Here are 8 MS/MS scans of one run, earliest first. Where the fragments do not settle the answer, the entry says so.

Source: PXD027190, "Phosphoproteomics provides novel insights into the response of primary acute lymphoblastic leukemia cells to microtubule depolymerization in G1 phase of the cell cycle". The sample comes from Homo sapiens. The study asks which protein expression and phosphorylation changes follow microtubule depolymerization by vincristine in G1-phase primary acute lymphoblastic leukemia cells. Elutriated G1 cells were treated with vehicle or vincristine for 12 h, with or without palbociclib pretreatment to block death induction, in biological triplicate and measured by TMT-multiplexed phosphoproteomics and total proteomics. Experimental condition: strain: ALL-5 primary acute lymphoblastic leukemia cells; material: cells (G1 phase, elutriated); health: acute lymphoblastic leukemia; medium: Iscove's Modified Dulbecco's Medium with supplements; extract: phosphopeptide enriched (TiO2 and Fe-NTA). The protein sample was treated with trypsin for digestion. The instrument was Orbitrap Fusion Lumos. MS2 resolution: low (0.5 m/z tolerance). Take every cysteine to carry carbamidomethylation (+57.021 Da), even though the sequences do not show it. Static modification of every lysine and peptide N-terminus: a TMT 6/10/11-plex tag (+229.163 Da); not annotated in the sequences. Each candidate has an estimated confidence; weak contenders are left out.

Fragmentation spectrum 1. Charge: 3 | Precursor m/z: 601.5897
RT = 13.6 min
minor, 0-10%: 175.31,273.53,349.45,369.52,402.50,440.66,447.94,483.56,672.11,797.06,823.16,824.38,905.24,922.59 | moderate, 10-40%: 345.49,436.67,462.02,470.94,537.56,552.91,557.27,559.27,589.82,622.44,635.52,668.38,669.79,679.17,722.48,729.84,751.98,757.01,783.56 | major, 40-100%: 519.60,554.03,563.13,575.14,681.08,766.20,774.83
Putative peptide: DGYGGSRDS[Phospho]YSSSR, probability 45%; alternatively DGYGGSRDSYS[Phospho]SSR, probability 25%; alternatively DGYGGSRDSYSS[Phospho]SR, probability 15%; alternatively DGYGGSRDSYSSS[Phospho]R, probability 5%
Labelled peaks, taking the likeliest candidate:
462.02  b7(2+) or y12-18(3+)
519.60  y8(2+) or b8(2+)
554.03  b9-98(2+)
563.13  y9(2+)
622.44  b4
635.52  b10-98(2+)
668.38  y6-98
679.17  b5
681.08  y13-98(2+)
722.48  b12-98(2+)
729.84  y13(2+)
766.20  y6 or b6
922.59  b7

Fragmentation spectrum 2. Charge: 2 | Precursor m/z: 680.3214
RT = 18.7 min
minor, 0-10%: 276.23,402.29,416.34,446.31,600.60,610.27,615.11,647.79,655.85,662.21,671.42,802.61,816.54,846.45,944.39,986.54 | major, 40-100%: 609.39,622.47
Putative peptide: ADTGLETS[Phospho]TR, probability 70%; alternatively ADTGLET[Phospho]STR, probability 15%
Labelled peaks, taking the likeliest candidate:
276.23  y2
416.34  b2
446.31  y4-98
671.42  precursor-18(2+)
816.54  b6
846.45  y8-98
986.54  b8-98

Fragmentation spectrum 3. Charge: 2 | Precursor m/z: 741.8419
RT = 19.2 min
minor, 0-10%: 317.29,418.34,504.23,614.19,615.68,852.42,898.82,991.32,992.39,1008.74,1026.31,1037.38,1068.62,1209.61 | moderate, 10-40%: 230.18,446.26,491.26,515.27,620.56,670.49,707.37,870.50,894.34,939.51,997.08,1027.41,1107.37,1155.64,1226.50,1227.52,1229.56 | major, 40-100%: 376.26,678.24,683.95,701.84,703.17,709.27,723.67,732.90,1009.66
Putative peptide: SES[Phospho]YSEDK, probability 99%
Labelled peaks:
317.29  b1
376.26  y1
418.34  a2
446.26  b2
491.26  y2
515.27  b3-98
678.24  b4-98
707.37  y4
732.90  precursor-18(2+)
852.42  y5-18
870.50  y5
894.34  b6-98
939.51  y6-98
992.39  b6
1037.38  y6
1068.62  y7-98
1107.37  b7

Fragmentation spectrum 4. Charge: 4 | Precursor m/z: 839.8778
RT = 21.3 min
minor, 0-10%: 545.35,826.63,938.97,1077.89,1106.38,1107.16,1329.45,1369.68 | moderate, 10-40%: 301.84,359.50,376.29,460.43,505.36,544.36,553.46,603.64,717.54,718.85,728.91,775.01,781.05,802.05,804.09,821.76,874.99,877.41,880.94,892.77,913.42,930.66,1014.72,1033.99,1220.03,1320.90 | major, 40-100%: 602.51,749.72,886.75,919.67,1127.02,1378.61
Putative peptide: EGQPS[Phospho]PADEKGNDSDGEGESDDPEK, probability 75%; alternatively EGQPSPADEKGNDS[Phospho]DGEGESDDPEK, probability 15%
Labelled peaks, taking the likeliest candidate:
301.84  y3(2+)
376.29  y1
460.43  y6(2+)
505.36  y2
544.36  b3
545.35  b3 iso1
553.46  y8(2+)
602.51  y3
603.64  y3 iso1
717.54  y4
874.99  b12(2+)
877.41  a6
919.67  y6
1077.89  b17-98(2+)
1106.38  b18-98(2+)
1320.90  b21(2+)
1329.45  b22-98(2+)

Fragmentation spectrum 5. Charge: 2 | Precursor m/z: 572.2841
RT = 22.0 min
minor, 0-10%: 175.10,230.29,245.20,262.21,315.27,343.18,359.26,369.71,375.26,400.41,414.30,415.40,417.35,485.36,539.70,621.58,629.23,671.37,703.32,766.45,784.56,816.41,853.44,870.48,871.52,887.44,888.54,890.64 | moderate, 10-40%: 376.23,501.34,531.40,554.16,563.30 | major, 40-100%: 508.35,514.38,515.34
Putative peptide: LGDSS[Phospho]LSR, probability 70%; alternatively LGDS[Phospho]SLSR, probability 30%
Labelled peaks, taking the likeliest candidate:
175.10  y1
343.18  b1
375.26  y3
531.40  y5-98
563.30  precursor-18(2+)
629.23  y5
671.37  b5-98
703.32  y7-98
784.56  b6-98
871.52  b7-98

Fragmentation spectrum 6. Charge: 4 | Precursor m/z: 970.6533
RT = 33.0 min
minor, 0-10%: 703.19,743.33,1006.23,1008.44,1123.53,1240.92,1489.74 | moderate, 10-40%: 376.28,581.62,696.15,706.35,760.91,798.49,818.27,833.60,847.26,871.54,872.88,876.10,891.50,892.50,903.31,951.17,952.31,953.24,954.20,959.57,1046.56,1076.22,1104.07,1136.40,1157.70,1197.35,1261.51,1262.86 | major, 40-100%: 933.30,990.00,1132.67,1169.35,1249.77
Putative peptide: S[Phospho]AAEM[Oxidation]YGSSFDLDYNLQRDYYGGMYS[Phospho]FPAR, probability 20%; alternatively SAAEM[Oxidation]YGS[Phospho]SFDLDYNLQRDYYGGMYS[Phospho]FPAR, probability 15%; alternatively SAAEM[Oxidation]YGSS[Phospho]FDLDYNLQRDYYGGMYS[Phospho]FPAR, probability 10%; alternatively SAAEM[Oxidation]Y[Phospho]GSSFDLDYNLQRDYYGGMYS[Phospho]FPAR, probability 5%
Labelled peaks, taking the likeliest candidate:
933.30  y7-18
951.17  y7
990.00  y25-98(3+)
1008.44  y8
1262.86  y20(2+)

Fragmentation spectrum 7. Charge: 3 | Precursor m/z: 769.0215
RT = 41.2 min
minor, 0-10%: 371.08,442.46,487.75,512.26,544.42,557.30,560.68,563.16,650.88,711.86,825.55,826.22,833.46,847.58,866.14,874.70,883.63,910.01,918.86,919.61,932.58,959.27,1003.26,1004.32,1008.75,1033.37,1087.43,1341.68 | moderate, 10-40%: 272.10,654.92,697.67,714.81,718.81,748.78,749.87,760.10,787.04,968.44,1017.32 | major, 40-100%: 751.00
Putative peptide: AGMS[Phospho]SNQSISS[Phospho]PVLDAVPR, probability 45%; alternatively AGMSS[Phospho]NQSISS[Phospho]PVLDAVPR, probability 30%; alternatively AGMSSNQS[Phospho]ISS[Phospho]PVLDAVPR, probability 20%
Labelled peaks, taking the likeliest candidate:
272.10  y2
371.08  y3
442.46  y4
544.42  b9-98(2+)
557.30  y5
760.10  b12-18(2+)
825.55  y15(2+)
826.22  b14-98(2+)
874.70  b14(2+)
883.63  b15-98(2+)
918.86  b16-98(2+)
932.58  b15(2+)
1003.26  y18(2+)
1017.32  b17(2+) or b18-98(2+)
1033.37  y9
1087.43  b9-98
1341.68  b11-98

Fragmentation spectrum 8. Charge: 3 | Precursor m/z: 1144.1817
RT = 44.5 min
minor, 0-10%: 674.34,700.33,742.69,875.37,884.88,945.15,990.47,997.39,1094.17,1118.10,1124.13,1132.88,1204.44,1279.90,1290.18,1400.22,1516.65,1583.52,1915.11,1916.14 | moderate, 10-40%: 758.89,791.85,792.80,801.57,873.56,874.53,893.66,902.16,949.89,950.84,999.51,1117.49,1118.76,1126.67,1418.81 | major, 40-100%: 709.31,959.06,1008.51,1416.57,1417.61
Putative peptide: TCNS[Phospho]PQNSTDSVSDIVPDSPFPGALGSDTR, probability 65%; alternatively TCNSPQNSTDS[Phospho]VSDIVPDSPFPGALGSDTR, probability 5%; alternatively TCNSPQNSTDSVS[Phospho]DIVPDSPFPGALGSDTR, probability 5%
Labelled peaks, taking the likeliest candidate:
674.34  b4-98
709.31  y14(2+)
873.56  y9
874.53  y9 iso1
902.16  b14(2+)
949.89  b15-18(2+) or b15-17(2+)
997.39  b6
1117.49  y11
1204.44  y12
1279.90  b21(2+)
1416.57  y14
1583.52  b12-17